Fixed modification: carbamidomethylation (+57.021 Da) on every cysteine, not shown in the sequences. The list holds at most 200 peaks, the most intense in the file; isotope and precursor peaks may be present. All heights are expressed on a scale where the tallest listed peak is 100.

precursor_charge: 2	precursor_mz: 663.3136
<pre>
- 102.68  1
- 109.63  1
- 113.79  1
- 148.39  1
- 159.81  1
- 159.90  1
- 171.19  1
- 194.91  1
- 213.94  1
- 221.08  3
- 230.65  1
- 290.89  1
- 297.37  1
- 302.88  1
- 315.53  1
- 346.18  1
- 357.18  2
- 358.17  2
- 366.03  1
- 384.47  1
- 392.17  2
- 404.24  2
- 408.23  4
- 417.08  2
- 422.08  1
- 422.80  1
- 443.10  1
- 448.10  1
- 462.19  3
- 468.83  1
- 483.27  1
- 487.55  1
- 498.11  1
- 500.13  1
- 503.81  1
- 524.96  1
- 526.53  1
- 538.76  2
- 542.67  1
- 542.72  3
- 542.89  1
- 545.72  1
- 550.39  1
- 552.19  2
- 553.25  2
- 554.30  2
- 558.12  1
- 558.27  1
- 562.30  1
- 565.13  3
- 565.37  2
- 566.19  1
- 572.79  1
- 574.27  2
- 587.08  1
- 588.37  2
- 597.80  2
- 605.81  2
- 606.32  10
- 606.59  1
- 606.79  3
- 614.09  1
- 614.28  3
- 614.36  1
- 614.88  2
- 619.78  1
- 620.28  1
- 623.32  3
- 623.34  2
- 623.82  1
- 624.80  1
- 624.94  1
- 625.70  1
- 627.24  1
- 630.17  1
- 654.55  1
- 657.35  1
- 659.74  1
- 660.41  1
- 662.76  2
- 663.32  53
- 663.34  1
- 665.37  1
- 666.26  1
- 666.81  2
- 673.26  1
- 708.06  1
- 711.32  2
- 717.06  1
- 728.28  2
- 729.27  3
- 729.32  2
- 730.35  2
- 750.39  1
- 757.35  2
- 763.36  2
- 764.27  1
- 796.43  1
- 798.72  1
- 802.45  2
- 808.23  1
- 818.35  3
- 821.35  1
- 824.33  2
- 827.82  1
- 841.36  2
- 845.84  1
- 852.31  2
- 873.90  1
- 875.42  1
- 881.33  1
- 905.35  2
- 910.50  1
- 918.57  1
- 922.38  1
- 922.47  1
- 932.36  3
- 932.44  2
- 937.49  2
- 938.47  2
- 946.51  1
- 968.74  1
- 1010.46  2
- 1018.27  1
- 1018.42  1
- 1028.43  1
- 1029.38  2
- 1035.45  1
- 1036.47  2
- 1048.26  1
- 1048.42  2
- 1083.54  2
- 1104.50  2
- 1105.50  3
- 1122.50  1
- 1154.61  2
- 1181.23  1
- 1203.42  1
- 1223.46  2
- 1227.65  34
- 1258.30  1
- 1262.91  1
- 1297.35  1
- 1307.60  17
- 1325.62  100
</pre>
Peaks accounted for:
mz,ion
404.24,y4
552.19,b4
588.37,y6
663.32,p++
711.32,b7-H3PO4
905.35,b8-NH3
922.38,b8
937.49,b9-H3PO4
1018.42,b9-NH3
1035.45,b9
1104.50,b10-H2O
1105.50,b10-H2O isotope
1122.50,b10
1325.62,p
Assignment: NNS[Phospho]RGEAIISGK (confidence 90%)
Modified residues: phosphorylation on S3 | Theoretical neutral mass: 1324.6136 Da | Matched intensity: 46% | Cleavages seen: 5 of 11 | From protein: Protein TASOR (TASOR, Q9UK61) | Location: 656-667 | Taxon: Homo sapiens | Residues whose order the peaks leave open: N1-R4, G5-E6, A7-I8, G11-K12

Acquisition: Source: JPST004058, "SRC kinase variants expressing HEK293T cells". organism=Homo sapiens. Recorded for this sample: strain: HEK293T; material: cell lysate; extract: TiO2 phosphopeptide enrichment; genotype: GFP only (control). The digesting enzyme was trypsin.